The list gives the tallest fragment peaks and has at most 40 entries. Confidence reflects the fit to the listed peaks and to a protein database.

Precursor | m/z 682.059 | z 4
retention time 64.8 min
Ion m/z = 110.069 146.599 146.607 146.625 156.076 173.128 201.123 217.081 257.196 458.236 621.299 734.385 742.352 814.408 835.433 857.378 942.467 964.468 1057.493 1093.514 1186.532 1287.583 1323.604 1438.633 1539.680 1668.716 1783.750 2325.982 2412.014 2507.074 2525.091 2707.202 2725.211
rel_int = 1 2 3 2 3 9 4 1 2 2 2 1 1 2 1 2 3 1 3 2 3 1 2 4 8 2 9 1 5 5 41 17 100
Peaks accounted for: 156.076 is y1, 458.236 is y4, 621.299 is y5, 734.385 is y6, 835.433 is y7, 964.468 is y8, 1093.514 is y9, 1323.604 is y11, 1438.633 is y12, 1539.680 is y13, 1668.716 is y14, 1783.750 is y15, 2412.014 is y20, 2525.091 is y21, 201.123 is b2, 814.408 is b7, 942.467 is b8, 1057.493 is b9, 1186.532 is b10, 1287.583 is b11, 857.378 is b22^3, 2507.074 is y21-H2O, 173.128 is a2, 2725.211 is p, 217.081 is int(TD)
Peptide: SLLSHEFQDETDTEEETLYSSKH
Posterior probability: 99%
Next best: n/a
Modified residues: none | Formula: C116H173N29O47 | Theoretical neutral mass: 2724.2039 Da | Explained intensity: 88% | Bonds covered: 15 of 22 | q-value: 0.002 | Protein match: Carboxypeptidase D (CPD, O75976) | Protein positions: 1358-1380 | Taxon: Homo sapiens | Order taken from the database: S1-L2, S4-F7, T13-E14, S20-K22

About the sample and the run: The biological source of the sample is Homo sapiens. Digestion: none; peptides measured without protease treatment. MS used: Orbitrap Fusion.